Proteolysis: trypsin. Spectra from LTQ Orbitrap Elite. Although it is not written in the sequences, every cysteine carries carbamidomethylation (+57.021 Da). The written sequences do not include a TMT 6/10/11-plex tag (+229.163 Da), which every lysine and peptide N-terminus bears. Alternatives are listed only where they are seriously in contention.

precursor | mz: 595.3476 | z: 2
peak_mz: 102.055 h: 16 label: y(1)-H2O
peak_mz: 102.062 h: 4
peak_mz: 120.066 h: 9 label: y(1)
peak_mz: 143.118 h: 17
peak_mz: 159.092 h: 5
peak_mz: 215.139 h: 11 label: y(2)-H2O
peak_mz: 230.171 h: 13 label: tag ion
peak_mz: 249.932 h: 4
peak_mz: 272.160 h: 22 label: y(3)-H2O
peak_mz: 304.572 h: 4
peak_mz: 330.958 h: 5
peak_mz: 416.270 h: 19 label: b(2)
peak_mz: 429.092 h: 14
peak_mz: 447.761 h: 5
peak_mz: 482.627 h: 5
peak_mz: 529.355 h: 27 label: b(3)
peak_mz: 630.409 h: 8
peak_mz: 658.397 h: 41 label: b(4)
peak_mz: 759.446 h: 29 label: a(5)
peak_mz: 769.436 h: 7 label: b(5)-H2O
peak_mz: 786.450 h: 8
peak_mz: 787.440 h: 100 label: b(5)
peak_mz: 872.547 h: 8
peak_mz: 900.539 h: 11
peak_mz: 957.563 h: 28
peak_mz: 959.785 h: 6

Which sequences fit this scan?
SVLEEIGLT
Estimated probability: 99%

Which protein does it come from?
AP complex subunit sigma (Ap1s2, A0A8I5ZVG9), residues 152 to 160.

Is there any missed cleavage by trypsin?
No, none.

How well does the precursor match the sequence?
We calculate m/z 595.3475, so the error is +0.2 ppm.